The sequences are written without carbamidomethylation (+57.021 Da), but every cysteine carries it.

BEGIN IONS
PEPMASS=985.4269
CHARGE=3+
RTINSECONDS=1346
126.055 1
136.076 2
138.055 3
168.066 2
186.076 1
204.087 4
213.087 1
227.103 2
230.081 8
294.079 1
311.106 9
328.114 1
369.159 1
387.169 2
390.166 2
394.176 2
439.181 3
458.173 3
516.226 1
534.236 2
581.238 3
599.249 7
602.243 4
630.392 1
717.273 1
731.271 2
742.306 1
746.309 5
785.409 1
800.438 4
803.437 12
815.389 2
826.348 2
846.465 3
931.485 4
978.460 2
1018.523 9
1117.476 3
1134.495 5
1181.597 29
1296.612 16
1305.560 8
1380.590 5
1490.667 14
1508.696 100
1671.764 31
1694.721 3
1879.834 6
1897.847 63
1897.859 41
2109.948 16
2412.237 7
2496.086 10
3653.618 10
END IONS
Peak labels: 803.437 is y8 | 931.485 is y9 | 1018.523 is y10 | 1181.597 is y11 | 1296.612 is y12 | 1508.696 is y14 | 1671.764 is y15 | 1897.859 is y17 | 2109.948 is y19 | 1134.495 is y21++ | 2496.086 is y23 | 311.106 is b2 | 458.173 is b3 | 1490.667 is y14-H2O | 1879.834 is y17-H2O | 394.176 is b3-CH4SO | 213.087 is int(PD) | 227.103 is int(PE) | 328.114 is int(PDD) | 387.169 is int(PMGT) | 390.166 is int(PEY) | 439.181 is int(PDPE) | 599.249 is int(PMGTPD) | 602.243 is int(PDPEY) | 717.273 is int(PEYPDD) | 136.076 is immonium Y
Peptide call: YM[Oxidation]FPMGTPDPEYPDDYSQGGTRLDGK as its M+1 isotope - high, 90%
Formula: C129H185N31O45S2
Explained intensity: 69%
Source protein: Alkaline phosphatase, germ cell type (ALPG, P10696)
Location: 225-250
Protein's organism: Homo sapiens
Observed mass: 2953.259 Da (M+1 peak)
Stretches of unproven order: Y1-M2, P4-M5, G6-T7, P8-D9, P10-E11, P13-D14, G19-K26

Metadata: The biological material was derived from Homo sapiens. The proteins were cleaved with trypsin. Spectrometer: Q Exactive.